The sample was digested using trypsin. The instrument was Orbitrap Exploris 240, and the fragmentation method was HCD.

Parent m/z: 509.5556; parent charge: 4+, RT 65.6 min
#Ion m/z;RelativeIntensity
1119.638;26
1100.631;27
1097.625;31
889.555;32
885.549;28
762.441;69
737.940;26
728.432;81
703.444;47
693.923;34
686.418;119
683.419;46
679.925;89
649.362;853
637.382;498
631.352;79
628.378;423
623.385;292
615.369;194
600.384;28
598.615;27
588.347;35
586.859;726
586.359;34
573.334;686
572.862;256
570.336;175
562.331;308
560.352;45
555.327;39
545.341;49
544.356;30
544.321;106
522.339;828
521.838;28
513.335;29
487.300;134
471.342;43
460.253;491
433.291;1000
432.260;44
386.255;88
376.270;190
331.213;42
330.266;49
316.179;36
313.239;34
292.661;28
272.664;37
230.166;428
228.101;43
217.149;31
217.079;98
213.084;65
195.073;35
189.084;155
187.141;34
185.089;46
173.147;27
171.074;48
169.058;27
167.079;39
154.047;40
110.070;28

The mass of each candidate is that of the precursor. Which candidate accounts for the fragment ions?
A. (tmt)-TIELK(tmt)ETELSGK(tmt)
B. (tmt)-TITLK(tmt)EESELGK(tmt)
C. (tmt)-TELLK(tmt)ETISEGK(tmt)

C fits best. Matched fragment ions of the b and y series: 11 for A, 8 for B and 14 for C.

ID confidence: 0.99
Ion assignments:
m/z 189.084: SE-CO internal
m/z 217.079: SE internal
m/z 217.149: y2++
m/z 230.166: tag ion
m/z 272.664: y3-H2O++
m/z 316.179: y4-H2O++
m/z 331.213: b1
m/z 376.270: y1
m/z 432.260: a2
m/z 433.291: y2
m/z 460.253: b2
m/z 471.342: LK(tmt) internal
m/z 487.300: K(tmt)E internal
m/z 513.335: b5-H2O++
m/z 522.339: b5++
m/z 544.321: y3-H2O
m/z 545.341: a3
m/z 555.327: b3-H2O
m/z 562.331: y3
m/z 570.336: K(tmt)ET-H2O internal
m/z 573.334: b3
m/z 586.859: b6++
m/z 588.347: K(tmt)ET internal
m/z 600.384: LK(tmt)E internal
m/z 628.378: b7-H2O++
m/z 631.352: y4-H2O
m/z 637.382: b7++
m/z 649.362: y4
m/z 686.418: b4
m/z 693.923: b8++
m/z 728.432: b9-H2O++
m/z 762.441: y5